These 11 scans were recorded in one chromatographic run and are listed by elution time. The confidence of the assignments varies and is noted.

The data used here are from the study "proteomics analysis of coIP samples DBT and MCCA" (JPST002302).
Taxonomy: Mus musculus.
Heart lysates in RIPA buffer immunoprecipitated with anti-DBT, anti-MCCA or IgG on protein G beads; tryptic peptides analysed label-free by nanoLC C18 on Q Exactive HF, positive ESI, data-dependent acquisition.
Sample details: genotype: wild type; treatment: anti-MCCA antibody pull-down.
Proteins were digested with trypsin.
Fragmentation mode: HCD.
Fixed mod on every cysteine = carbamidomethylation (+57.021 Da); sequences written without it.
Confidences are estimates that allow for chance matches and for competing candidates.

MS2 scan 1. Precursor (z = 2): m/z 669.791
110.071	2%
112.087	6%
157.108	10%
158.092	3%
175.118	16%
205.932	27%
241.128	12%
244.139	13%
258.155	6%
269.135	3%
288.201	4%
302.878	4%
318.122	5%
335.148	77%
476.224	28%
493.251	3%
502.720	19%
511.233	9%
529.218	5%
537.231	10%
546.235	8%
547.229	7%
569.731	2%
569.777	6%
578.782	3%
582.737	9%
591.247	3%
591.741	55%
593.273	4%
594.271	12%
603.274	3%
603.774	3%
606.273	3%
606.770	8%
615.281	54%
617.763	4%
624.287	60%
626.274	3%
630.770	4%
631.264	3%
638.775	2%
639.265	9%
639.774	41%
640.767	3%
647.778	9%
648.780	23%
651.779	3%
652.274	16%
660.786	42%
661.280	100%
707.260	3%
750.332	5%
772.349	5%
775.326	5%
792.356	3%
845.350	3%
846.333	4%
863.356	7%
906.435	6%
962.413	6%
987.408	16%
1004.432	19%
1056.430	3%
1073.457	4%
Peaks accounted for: 175.118 -> y1 | 335.148 -> y2 | 547.229 -> y4 | 863.356 -> y6 | 258.155 -> b2 | 476.224 -> b3 | 792.356 -> b5 | 1004.432 -> b7 | 502.720 -> b7^2 | 582.737 -> b8^2 | 157.108 -> y1-18 | 158.092 -> y1-17 | 318.122 -> y2-17 | 529.218 -> y4-18 | 845.350 -> y6-18 | 846.333 -> y6-17 | 241.128 -> b2-17 | 775.326 -> b5-17 | 987.408 -> b7-17 | 660.786 -> parent-18^2 | 661.280 -> parent-17^2 | 112.087 -> imm. R-17
Possible identities:
#1 TRW(diox)CRPDCR [90%]
PTMs: dioxidation on W3
Share of listed intensity explained: 47%
Precursor neutral mass: 1337.567 Da
Residues the ladder does not order: T1-R2, C4-R5, P6-D7

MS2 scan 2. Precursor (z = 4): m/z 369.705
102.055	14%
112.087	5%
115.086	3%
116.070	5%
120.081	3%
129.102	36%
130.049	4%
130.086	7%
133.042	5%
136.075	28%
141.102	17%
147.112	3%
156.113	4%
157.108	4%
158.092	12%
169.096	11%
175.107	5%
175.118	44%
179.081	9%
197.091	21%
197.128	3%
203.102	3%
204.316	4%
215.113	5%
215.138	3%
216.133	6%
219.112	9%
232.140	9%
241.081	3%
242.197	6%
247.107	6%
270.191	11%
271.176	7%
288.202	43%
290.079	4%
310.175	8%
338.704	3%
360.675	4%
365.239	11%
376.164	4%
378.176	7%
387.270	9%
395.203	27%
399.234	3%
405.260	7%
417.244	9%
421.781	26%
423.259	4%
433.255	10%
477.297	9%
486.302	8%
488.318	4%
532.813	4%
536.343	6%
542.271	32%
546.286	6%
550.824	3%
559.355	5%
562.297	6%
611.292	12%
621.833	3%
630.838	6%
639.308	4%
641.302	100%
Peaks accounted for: 175.118 -> y1 | 288.202 -> y2 | 387.270 -> y3 | 488.318 -> y4 | 559.355 -> y5 | 365.239 -> y6^2 | 421.781 -> y7^2 | 486.302 -> y8^2 | 550.824 -> y9^2 | 630.838 -> y10^2 | 216.133 -> b2 | 376.164 -> b3 | 157.108 -> y1-18 | 158.092 -> y1-17 | 270.191 -> y2-18 | 271.176 -> y2-17 | 477.297 -> y8-18^2 | 621.833 -> y10-18^2 | 102.055 -> imm. E | 112.087 -> imm. R-17 | 133.042 -> imm. C(cam)
Possible identities:
#1 SKCEEIK(ac)ATVIR [75%]
#2 (ac)-SKCEEIKATVIR [5%]
Same sequence; the site is what is uncertain.
Precursor neutral mass: 1474.791 Da

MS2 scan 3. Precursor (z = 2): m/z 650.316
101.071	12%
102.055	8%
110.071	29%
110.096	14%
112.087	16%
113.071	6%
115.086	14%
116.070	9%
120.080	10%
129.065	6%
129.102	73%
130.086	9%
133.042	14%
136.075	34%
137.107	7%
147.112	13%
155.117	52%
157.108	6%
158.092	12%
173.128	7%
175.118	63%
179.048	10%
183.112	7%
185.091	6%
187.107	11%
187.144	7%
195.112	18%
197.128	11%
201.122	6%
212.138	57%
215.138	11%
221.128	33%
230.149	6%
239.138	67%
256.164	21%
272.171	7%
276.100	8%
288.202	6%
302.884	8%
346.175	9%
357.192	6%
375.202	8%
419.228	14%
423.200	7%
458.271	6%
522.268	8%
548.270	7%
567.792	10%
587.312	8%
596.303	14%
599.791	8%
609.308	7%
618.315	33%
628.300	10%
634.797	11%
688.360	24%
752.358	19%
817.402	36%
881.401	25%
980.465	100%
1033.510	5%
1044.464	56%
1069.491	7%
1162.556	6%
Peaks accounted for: 175.118 -> y1 | 423.200 -> y3 | 522.268 -> y4 | 752.358 -> y6 | 881.401 -> y7 | 1044.464 -> y8 | 256.164 -> b2 | 419.228 -> b3 | 548.270 -> b4 | 157.108 -> y1-18 | 158.092 -> y1-17 | 458.271 -> y4-64 | 587.312 -> y5-64 | 688.360 -> y6-64 | 817.402 -> y7-64 | 980.465 -> y8-64 | 239.138 -> b2-17 | 618.315 -> parent-64^2 | 102.055 -> imm. E | 112.087 -> imm. R-17 | 136.075 -> imm. Y
Possible identities:
#1 (+26)-TKYETEVTM(ox)R [75%]
Precursor neutral mass: 1298.617 Da

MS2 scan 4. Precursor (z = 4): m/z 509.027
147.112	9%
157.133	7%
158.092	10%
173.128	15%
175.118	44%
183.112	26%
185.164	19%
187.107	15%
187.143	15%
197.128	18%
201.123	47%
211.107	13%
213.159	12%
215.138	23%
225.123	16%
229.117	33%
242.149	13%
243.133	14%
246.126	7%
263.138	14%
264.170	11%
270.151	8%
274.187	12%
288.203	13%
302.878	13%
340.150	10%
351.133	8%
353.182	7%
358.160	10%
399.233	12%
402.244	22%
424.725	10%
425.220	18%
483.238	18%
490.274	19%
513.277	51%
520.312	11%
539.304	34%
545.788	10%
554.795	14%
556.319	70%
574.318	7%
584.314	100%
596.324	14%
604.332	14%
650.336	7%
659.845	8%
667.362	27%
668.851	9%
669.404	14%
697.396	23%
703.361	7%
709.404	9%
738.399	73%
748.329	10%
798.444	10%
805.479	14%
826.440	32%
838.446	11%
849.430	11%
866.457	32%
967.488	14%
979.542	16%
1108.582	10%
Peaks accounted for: 175.118 -> y1 | 288.203 -> y2 | 402.244 -> y3 | 539.304 -> y4 | 667.362 -> y5 | 738.399 -> y6 | 866.457 -> y7 | 979.542 -> y8 | 490.274 -> y8^2 | 1108.582 -> y9 | 554.795 -> y9^2 | 604.332 -> y10^2 | 668.851 -> y11^2 | 399.233 -> b3 | 513.277 -> b4 | 584.314 -> b5 | 697.396 -> b6 | 826.440 -> b7 | 158.092 -> y1-17 | 650.336 -> y5-17 | 849.430 -> y7-17 | 425.220 -> y7-17^2 | 545.788 -> y9-18^2 | 659.845 -> y11-18^2 | 556.319 -> a5 | 669.404 -> a6 | 798.444 -> a7 | 173.128 -> internal-TV-28 | 183.112 -> internal-TV-18 | 201.123 -> internal-TV | 211.107 -> internal-EV-18 | 215.138 -> internal-LE-28 | 225.123 -> internal-LE-18 | 229.117 -> internal-EV | 242.149 -> internal-LQ | 243.133 -> internal-LE | 340.150 -> internal-EVE-18 | 358.160 -> internal-EVE
Possible identities:
#1 (ac)-RTVNALEVELQAQHNLR [85%]
PTMs: acetylation on the N-terminus
Share of listed intensity explained: 75%
Precursor neutral mass: 2032.079 Da
Residues the ladder does not order: R1-V3

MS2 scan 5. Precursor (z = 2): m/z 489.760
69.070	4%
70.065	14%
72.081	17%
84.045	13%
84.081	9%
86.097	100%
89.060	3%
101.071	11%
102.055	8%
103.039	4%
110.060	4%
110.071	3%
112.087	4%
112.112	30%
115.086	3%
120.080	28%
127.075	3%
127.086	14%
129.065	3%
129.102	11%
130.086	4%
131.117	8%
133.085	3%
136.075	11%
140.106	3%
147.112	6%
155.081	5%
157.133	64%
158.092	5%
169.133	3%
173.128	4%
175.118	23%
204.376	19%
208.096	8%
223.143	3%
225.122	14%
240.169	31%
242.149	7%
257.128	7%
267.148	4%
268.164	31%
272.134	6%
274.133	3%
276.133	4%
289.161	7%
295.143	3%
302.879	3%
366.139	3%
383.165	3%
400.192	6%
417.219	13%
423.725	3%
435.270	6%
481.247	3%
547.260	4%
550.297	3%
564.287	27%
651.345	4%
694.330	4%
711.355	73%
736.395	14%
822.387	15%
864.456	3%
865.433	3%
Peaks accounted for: 175.118 -> y1 | 289.161 -> y2 | 417.219 -> y3 | 564.287 -> y4 | 711.355 -> y5 | 140.106 -> b1 | 268.164 -> b2 | 158.092 -> y1-17 | 272.134 -> y2-17 | 400.192 -> y3-17 | 547.260 -> y4-17 | 274.133 -> y4-17^2 | 694.330 -> y5-17 | 822.387 -> y6-17 | 112.112 -> a1 | 240.169 -> a2 | 481.247 -> parent-17^2 | 267.148 -> internal-FF-28 | 276.133 -> internal-QF | 295.143 -> internal-FF | 84.045 -> imm. Q-17 | 86.097 -> imm. L/I | 101.071 -> imm. Q | 112.087 -> imm. R-17 | 120.080 -> imm. F
Possible identities:
#1 (+26)-LQFFQNR [90%]
PTMs: an acetaldehyde adduct on the N-terminus
Share of listed intensity explained: 59%
Precursor neutral mass: 977.505 Da
Residues the ladder does not order: none

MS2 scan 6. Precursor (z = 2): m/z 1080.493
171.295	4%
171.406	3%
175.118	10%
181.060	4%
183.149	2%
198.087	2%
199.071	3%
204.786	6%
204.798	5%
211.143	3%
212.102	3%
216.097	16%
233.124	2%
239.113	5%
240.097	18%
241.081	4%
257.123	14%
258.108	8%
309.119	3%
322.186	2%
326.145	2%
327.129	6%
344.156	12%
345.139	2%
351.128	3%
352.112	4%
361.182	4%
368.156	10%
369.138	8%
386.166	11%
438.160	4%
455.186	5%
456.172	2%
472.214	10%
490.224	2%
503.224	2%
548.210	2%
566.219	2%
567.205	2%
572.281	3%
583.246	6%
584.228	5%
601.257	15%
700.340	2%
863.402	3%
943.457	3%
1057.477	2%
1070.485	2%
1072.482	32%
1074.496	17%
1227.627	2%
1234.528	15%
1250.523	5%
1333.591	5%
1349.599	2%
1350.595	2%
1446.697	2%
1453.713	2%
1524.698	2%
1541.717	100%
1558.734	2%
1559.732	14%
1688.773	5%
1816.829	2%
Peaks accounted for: 175.118 -> y1 | 322.186 -> y2 | 572.281 -> y4 | 700.340 -> y5 | 863.402 -> y6 | 1074.496 -> y8 | 1234.528 -> y9 | 1333.591 -> y10 | 1559.732 -> y12 | 1688.773 -> y13 | 1816.829 -> y14 | 216.097 -> b2 | 344.156 -> b3 | 472.214 -> b4 | 601.257 -> b5 | 1057.477 -> y8-17 | 1541.717 -> y12-18 | 198.087 -> b2-18 | 199.071 -> b2-17 | 326.145 -> b3-18 | 327.129 -> b3-17 | 455.186 -> b4-17 | 583.246 -> b5-18 | 584.228 -> b5-17 | 212.102 -> internal-PN | 240.097 -> internal-QE-18 | 257.123 -> internal-QQ | 258.108 -> internal-QE | 368.156 -> internal-QQE-18 | 386.166 -> internal-QQE | 503.224 -> internal-PNYQ
Possible identities:
#1 SQQQEP(ox)LVCPNYQSYFR [75%]
Precursor neutral mass: 2158.971 Da

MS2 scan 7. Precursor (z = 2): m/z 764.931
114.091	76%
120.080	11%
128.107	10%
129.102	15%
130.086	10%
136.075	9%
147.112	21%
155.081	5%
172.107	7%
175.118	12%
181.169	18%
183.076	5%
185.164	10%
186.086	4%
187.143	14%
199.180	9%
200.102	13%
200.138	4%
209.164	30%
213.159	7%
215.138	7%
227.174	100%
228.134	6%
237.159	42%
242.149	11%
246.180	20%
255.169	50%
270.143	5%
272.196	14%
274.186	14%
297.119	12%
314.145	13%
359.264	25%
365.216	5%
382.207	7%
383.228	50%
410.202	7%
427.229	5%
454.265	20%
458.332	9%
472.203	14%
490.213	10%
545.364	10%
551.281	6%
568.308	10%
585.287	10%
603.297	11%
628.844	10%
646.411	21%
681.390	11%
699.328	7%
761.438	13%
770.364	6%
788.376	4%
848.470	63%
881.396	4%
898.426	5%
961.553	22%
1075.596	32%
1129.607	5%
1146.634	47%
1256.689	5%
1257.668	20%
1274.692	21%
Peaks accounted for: 147.112 -> y1 | 246.180 -> y2 | 359.264 -> y3 | 458.332 -> y4 | 545.364 -> y5 | 646.411 -> y6 | 761.438 -> y7 | 848.470 -> y8 | 961.553 -> y9 | 1075.596 -> y10 | 1146.634 -> y11 | 1274.692 -> y12 | 255.169 -> b2 | 383.228 -> b3 | 454.265 -> b4 | 568.308 -> b5 | 681.390 -> b6 | 129.102 -> y1-18 | 130.086 -> y1-17 | 1129.607 -> y11-17 | 1256.689 -> y12-18 | 1257.668 -> y12-17 | 628.844 -> y12-18^2 | 237.159 -> b2-18 | 365.216 -> b3-18 | 551.281 -> b5-17 | 114.091 -> a1 | 227.174 -> a2 | 172.107 -> internal-QA-28 | 185.164 -> internal-VI-28 | 186.086 -> internal-AN | 200.102 -> internal-QA | 200.138 -> internal-NI-28 | 213.159 -> internal-VI | 228.134 -> internal-NI | 242.149 -> internal-LQ | 314.145 -> internal-QAN | 427.229 -> internal-LQAN
Possible identities:
#1 (ac)-VLQANISDTSVIVK [60%]
Precursor neutral mass: 1527.847 Da

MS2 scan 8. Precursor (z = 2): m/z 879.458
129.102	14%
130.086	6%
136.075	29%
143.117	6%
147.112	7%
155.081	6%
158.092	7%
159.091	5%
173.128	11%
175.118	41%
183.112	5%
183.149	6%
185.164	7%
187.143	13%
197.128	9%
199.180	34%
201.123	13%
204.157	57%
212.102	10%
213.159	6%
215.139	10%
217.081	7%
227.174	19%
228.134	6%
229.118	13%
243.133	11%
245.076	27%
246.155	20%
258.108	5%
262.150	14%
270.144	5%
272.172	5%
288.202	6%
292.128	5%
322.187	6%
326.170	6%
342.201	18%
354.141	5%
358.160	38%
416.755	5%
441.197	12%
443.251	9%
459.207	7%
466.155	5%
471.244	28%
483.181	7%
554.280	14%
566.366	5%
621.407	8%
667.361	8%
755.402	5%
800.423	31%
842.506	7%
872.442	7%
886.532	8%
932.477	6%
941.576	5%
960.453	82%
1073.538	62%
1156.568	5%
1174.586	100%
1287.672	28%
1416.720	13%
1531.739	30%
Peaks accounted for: 175.118 -> y1 | 246.155 -> y2 | 800.423 -> y7 | 960.453 -> y8 | 1073.538 -> y9 | 1174.586 -> y10 | 1287.672 -> y11 | 1416.720 -> y12 | 1531.739 -> y13 | 227.174 -> b2 | 342.201 -> b3 | 471.244 -> b4 | 158.092 -> y1-17 | 1156.568 -> y10-18 | 667.361 -> b6-18 | 199.180 -> a2 | 443.251 -> a4 | 187.143 -> internal-LT-28 | 197.128 -> internal-LT-18 | 201.123 -> internal-LD-28 | 215.139 -> internal-LT | 217.081 -> internal-DE-28 | 229.118 -> internal-LD | 243.133 -> internal-EL | 245.076 -> internal-DE | 358.160 -> internal-LDE | 459.207 -> internal-DELT
Possible identities:
#1 ILDELTLCKSDLE(-h2o)AR [30%]
#2 ILDELTLCKSD(-h2o)LEAR [30%]
#3 ILDELTLCKS(-h2o)DLEAR [25%]
Same sequence; the site is what is uncertain.
Precursor neutral mass: 1756.901 Da

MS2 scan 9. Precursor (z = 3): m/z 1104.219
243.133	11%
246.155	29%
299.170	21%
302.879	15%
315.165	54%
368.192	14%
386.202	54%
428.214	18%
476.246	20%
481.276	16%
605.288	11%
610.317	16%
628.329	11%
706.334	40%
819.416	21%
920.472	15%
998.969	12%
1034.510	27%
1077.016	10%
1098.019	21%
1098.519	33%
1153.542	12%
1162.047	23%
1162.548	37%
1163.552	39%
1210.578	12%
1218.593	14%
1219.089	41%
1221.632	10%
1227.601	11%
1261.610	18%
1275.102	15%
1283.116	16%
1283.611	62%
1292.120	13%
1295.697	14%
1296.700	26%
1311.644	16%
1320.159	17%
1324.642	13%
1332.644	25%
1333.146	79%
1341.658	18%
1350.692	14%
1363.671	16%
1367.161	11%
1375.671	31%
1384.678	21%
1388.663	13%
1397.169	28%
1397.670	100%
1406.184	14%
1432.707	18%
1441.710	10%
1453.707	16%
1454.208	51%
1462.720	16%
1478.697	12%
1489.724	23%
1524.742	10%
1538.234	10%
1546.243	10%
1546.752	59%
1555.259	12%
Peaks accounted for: 246.155 -> y2 | 476.246 -> y4 | 605.288 -> y5 | 706.334 -> y6 | 819.416 -> y7 | 920.472 -> y8 | 1034.510 -> y9 | 1163.552 -> y10 | 1363.671 -> y12 | 1478.697 -> y13 | 315.165 -> b3 | 386.202 -> b4 | 628.329 -> b6 | 1397.670 -> y24-18^2 | 1454.208 -> y25-18^2 | 368.192 -> b4-18 | 481.276 -> b5-18 | 610.317 -> b6-18 | 1432.707 -> b13-17 | 1546.752 -> b14-17 | 1524.742 -> b27-17^2 | 243.133 -> internal-LE | 299.170 -> internal-NAL | 428.214 -> internal-NALE
Possible identities:
#1 TVNALEVELQAQH(ox)NLRDSLENTLTETEAR [65%]
Precursor neutral mass: 3309.635 Da

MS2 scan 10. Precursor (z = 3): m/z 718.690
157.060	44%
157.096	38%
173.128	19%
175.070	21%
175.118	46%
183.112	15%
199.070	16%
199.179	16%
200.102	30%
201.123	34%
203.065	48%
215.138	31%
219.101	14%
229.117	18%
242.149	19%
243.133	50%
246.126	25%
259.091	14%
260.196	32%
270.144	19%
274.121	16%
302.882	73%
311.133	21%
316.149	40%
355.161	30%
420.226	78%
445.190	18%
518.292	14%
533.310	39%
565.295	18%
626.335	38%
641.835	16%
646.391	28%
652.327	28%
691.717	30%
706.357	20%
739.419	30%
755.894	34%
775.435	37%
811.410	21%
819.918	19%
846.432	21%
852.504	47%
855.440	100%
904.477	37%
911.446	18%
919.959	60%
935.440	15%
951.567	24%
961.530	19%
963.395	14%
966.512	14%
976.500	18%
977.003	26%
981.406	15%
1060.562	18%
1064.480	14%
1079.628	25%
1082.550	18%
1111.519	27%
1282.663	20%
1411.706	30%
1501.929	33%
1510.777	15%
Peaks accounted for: nothing assigned
Possible identities: no confident match
Precursor neutral mass: 2153.048 Da

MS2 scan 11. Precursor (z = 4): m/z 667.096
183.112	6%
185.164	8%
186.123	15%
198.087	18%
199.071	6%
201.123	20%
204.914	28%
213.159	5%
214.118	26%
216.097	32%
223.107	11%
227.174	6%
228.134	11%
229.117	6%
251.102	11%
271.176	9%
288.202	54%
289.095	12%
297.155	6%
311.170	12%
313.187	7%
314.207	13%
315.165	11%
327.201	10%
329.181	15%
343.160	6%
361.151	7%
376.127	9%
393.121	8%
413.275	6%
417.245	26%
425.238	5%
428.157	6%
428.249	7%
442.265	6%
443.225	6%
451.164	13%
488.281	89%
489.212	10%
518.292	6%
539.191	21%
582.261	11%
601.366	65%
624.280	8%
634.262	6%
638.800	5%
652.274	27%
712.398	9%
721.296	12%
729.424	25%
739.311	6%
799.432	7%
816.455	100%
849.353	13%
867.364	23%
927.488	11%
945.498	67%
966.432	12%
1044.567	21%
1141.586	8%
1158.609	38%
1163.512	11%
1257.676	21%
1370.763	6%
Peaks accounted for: 288.202 -> y2 | 417.245 -> y3 | 488.281 -> y4 | 601.366 -> y5 | 729.424 -> y6 | 816.455 -> y7 | 945.498 -> y8 | 1044.567 -> y9 | 251.102 -> b2 | 539.191 -> b4 | 652.274 -> b5 | 271.176 -> y2-17 | 712.398 -> y6-17 | 799.432 -> y7-17 | 927.488 -> y8-18 | 393.121 -> b3-18 | 634.262 -> b5-18 | 223.107 -> a2 | 624.280 -> a5 | 183.112 -> internal-SL-18 | 185.164 -> internal-IV-28 | 198.087 -> internal-QS-18 | 201.123 -> internal-SL | 213.159 -> internal-IV | 216.097 -> internal-QS | 227.174 -> internal-LI | 228.134 -> internal-LN | 229.117 -> internal-VE | 289.095 -> internal-CQ | 297.155 -> internal-VQS-18 | 311.170 -> internal-QSL-18 | 313.187 -> internal-QLA | 314.207 -> internal-SLI | 315.165 -> internal-VQS | 329.181 -> internal-QSL | 376.127 -> internal-SCQ | 413.275 -> internal-SLIV | 428.249 -> internal-VQSL | 442.265 -> internal-QSLI | 443.225 -> internal-QVQS | 489.212 -> internal-SCQL
Possible identities:
#1 YSCQLNQVQSLIVSVESQLAEIR selected as M+1 [95%]
PTMs: only the fixed ones
Share of listed intensity explained: 73%
Precursor neutral mass: 2664.355 Da (M+1 peak)
Residues the ladder does not order: Y1-S2, C3-Q4, N6-S14, I22-R23